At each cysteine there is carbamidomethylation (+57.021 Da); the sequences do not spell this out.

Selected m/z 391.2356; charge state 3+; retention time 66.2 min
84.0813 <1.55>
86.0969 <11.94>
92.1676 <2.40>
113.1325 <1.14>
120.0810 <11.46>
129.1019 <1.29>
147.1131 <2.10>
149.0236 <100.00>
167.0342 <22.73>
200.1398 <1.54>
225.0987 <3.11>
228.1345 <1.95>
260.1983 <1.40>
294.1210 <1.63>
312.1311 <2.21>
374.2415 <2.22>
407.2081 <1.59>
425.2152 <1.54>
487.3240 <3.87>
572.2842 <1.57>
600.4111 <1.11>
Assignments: 147.11 = y1 +K, 260.20 = y2 +I, 374.24 = y3 +N, 487.32 = y4 +I, 600.41 = y5 +L, 225.10 = b2 +SH, 312.13 = b3 +S, 425.22 = b4 +I, 572.28 = b5 +F, 129.10 = y1-H2O, 294.12 = b3-H2O, 407.21 = b4-H2O, 84.08 = immonium K-NH3, 86.10 = immonium L/I, 120.08 = immonium F
Candidate sequences:
1) SHSIFLINIK, 0.99
Modifications: none
Formula: C55H90N14O14
Theoretical neutral mass: 1170.6761 Da
Stretches of unproven order: S1-H2

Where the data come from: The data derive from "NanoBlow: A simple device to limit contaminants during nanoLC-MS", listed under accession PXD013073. Sample species: Mus musculus. Peptides were produced with trypsin as the protease. Fragment spectra were generated by HCD and measured on Q Exactive.